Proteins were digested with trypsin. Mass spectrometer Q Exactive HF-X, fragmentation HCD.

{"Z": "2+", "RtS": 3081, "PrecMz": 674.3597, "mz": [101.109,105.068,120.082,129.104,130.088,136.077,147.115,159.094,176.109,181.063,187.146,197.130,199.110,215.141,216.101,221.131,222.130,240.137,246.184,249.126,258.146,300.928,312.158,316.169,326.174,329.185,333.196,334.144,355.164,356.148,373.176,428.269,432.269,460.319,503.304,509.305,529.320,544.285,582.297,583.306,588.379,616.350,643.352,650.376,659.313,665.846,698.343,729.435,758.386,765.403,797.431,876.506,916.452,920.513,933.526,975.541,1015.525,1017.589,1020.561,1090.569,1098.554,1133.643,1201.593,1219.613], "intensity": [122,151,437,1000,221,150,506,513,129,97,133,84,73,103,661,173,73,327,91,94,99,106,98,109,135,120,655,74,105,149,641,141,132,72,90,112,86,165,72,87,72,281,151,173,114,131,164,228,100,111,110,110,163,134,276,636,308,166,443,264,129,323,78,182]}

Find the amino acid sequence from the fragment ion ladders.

The precursor appears at m/z 674.3597 with charge 2+; its neutral mass is 1346.705 Da.

Series: y; read from: C-terminus; start: water plus a proton (19.018):
y1 147.115: +128.097 = K
y2 333.196: +186.081 = W
y3 432.269: +99.073 = V
y4 503.304: +71.035 = A
y5 650.376: +147.072 = F
y6 765.403: +115.027 = D
y8 975.541: +210.138 = a mass that would fit L/I + P
y9 1090.569: +115.028 = D
y10 1219.613: +129.044 = E
The gap from the last y ion to the whole peptide (MH+) is 128.10, which corresponds to K

b-ion series, N-terminus onward, starting at 1.007 (a proton):
b2 258.146: +257.139 = a mass that would fit E + K, or R + T
b3 373.176: +115.030 = D
b? 698.343: +325.167 = unidentified residues
b? 916.452: +218.109 = a mass that would fit A + F
b? 1015.525: +99.073 = V
b? 1201.593: +186.068 = W
Beyond the last b ion, up to the whole peptide (MH+, less water): 128.11 = K

So far the sequence reads KED[210.138 Da]DFAVWK, with masses in place of the unread parts.

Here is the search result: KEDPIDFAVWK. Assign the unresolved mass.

The gap of 210.138 is PI, calculated 210.137.
Its calculated mass is 1346.687 Da, and the precursor gives 1346.705.

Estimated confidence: 0.99
Assigned peaks: 101.109 = a1 | 120.082 = imm. F | 129.104 = y1-H2O | 130.088 = y1-NH3 | 147.115 = y1 | 159.094 = imm. W | 240.137 = b2-H2O | 258.146 = b2 | 316.169 = y2-NH3 | 326.174 = int DPI | 333.196 = y2 | 334.144 = int DFA | 355.164 = b3-H2O | 356.148 = b3-NH3 | 373.176 = b3 | 432.269 = y3 | 503.304 = y4 | 544.285 = int PIDFA | 643.352 = int PIDFAV | 650.376 = y5 | 665.846 = precursor-NH3++ | 698.343 = b6 | 765.403 = y6 | 916.452 = b8 | 975.541 = y8 | 1015.525 = b9 | 1090.569 = y9 | 1201.593 = b10 | 1219.613 = y10